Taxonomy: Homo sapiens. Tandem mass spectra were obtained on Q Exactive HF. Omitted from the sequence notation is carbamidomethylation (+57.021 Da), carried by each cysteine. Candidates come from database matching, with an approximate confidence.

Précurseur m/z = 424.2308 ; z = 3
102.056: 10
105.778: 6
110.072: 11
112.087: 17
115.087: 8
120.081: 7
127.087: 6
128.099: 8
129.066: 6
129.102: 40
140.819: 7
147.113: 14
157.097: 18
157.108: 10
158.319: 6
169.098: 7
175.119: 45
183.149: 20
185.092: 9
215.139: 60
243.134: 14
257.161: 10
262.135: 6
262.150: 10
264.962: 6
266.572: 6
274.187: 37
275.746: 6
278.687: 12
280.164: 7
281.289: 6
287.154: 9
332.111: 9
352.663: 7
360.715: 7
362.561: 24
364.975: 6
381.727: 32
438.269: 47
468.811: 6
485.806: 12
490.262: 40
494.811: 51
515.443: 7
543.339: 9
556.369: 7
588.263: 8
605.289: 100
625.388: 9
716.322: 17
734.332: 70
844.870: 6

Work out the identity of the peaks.
y1 at 175.119; y4 at 556.369; y4^2 at 278.687; b2 at 185.092; y1-H2O at 157.108; y5-H3PO4 at 625.388; y6-H3PO4^2 at 381.727; y7-H3PO4^2 at 438.269; y8-H3PO4^2 at 494.811; y9-H3PO4^2 at 543.339; b3-H2O at 280.164; a2 at 157.097; immonium H at 110.072; immonium R-NH3 at 112.087

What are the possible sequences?
SPIIHS(ph)PKRR - very strong

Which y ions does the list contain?
y1 and y4.

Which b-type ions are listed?
b2.

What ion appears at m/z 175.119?
It is y1 at m/z 175.119: the last residue (R), charge 1+.